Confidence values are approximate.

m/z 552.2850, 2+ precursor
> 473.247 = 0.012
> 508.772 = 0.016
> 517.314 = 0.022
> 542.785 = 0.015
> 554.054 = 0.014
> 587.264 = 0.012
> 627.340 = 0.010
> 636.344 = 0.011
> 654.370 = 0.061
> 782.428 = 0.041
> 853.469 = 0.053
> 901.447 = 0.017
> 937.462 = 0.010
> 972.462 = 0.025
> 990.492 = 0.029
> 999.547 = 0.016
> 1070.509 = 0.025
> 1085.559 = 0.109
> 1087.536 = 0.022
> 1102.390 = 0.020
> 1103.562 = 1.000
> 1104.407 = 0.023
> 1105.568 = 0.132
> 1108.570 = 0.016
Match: SYAQHTRQL
Est. probability: 0.90
Modifications: none
Theoretical neutral mass: 1102.5520 Da
Intensity explained: 72%
Bonds covered: 6 of 8
Protein match: WD repeat and FYVE domain-containing protein 2 (WDFY2, Q96P53)
Protein positions: 249-257
Protein's organism: Homo sapiens
Peak annotations:
* 508.77 = y8^2+
* 517.31 = y4
* 587.26 = b5
* 654.37 = y5
* 782.43 = y6
* 853.47 = y7
* 972.46 = b8
* 1103.56 = precursor

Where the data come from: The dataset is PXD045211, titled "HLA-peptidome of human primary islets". The sample analysed here came from Homo sapiens. Conditions of this sample: material: pancreatic islets; clinical group: non-diabetic donor; treatment: none (untreated); extract: HLA class I-bound peptides (W6/32 immunoprecipitation). Digestion enzyme: none used. The experiment used timsTOF SCP as its mass spectrometer.